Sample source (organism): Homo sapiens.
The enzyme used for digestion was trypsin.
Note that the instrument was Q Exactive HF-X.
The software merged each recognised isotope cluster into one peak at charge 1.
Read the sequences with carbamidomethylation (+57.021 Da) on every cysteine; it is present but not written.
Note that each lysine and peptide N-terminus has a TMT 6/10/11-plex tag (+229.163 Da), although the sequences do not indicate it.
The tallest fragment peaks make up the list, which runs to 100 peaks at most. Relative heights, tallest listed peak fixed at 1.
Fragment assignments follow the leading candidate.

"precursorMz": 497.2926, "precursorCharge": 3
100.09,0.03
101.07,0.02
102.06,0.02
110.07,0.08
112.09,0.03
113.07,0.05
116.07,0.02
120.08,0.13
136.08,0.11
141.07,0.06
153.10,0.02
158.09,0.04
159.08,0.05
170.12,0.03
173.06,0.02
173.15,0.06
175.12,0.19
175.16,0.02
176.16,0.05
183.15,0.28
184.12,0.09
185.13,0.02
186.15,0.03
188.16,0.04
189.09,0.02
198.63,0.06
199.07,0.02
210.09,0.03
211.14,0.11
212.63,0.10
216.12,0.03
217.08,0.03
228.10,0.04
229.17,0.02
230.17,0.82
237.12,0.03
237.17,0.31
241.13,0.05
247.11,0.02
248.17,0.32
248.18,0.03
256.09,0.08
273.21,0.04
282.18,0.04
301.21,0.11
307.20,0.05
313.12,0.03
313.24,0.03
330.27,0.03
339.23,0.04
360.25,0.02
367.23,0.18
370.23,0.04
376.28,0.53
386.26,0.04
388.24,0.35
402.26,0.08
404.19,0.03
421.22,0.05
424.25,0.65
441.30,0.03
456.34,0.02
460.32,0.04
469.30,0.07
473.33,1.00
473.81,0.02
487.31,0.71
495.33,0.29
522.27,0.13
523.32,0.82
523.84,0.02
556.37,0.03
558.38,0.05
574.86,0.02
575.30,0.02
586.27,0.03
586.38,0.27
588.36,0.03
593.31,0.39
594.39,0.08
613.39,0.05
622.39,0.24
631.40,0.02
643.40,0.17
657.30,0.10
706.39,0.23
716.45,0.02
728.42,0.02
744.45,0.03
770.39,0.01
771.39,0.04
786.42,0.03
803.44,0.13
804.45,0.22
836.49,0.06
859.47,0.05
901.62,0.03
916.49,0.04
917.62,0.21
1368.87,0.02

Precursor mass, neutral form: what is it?
M = (m/z − 1.00728) × 3 = 1488.856 Da.

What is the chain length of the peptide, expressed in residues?
11 residues in total.

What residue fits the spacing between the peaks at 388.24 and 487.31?
gap=99.07; residue=valine (V); residue mass=99.07

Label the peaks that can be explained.
376.28 -> y1; 473.33 -> y2; 237.17 -> y2 2+; 631.40 -> y4; 301.21 -> b1; 388.24 -> b2; 487.31 -> b3; 586.38 -> b4; 643.40 -> b5; 744.45 -> b6; 859.47 -> b7; 916.49 -> b8; 556.37 -> y3-H2O; 613.39 -> y4-H2O; 307.20 -> y4-H2O 2+; 728.42 -> y5-H2O; 370.23 -> b2-H2O; 469.30 -> b3-H2O; 273.21 -> a1; 360.25 -> a2; 558.38 -> a4; 716.45 -> a6; 230.17 -> whole tag

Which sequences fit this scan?
ASVVGTDGTPK
Match confidence: confident

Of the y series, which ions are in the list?
y1, y2 and y4.

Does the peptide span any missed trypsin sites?
Count: 0.

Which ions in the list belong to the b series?
b1, b2, b3, b4, b5, b6, b7 and b8.

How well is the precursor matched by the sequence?
The computed m/z is 497.2924; the error is therefore +0.4 ppm.